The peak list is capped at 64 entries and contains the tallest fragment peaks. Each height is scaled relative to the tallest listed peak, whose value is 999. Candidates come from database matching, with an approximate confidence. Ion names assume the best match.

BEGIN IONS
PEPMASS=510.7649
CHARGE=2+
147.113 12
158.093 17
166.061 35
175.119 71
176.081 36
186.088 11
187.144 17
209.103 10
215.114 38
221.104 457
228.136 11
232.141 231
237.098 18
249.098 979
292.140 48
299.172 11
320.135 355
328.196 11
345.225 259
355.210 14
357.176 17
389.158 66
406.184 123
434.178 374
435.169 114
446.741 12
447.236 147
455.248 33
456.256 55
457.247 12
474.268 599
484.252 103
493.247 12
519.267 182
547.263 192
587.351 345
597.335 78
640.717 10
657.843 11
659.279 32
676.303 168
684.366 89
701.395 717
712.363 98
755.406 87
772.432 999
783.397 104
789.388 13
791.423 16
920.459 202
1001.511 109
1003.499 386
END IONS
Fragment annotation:
175.12  y1
232.14  y2
345.23  y3
474.27  y4
587.35  y5
701.40  y6
772.43  y7
455.25  y8++
249.10  b2
320.14  b3
434.18  b4
547.26  b5
676.30  b6
789.39  b7
158.09  y1-NH3
215.11  y2-NH3
328.20  y3-NH3
456.26  y4-H2O
684.37  y6-NH3
755.41  y7-NH3
659.28  b6-NH3
221.10  a2
292.14  a3
406.18  a4
519.27  a5
186.09  AN internal
209.10  HA internal
228.14  NI internal
299.17  ANI internal
357.18  NIE internal
What it could be:
- (pyro)-QHANIEIGR, secure, 99%
Mods: cyclisation to pyroglutamate on the N-terminus | Formula: C43H69N15O14 | Calculated monoisotopic mass: 1019.5148 Da | Mass error: +0.4 ppm | Share of listed intensity explained: 80% | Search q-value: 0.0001

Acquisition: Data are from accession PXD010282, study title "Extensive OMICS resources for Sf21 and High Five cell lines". The study covers Spodoptera frugiperda and Trichoplusia ni. Sample details: strain: High Five; material: cells; extract: tryptic peptides, high pH reversed-phase prefractionated; method: MaxQuant Andromeda peak list, HCD FTMS. Enzymatic digestion was performed using trypsin. Where isotope peaks gave a fragment's charge, it was converted to its singly charged m/z.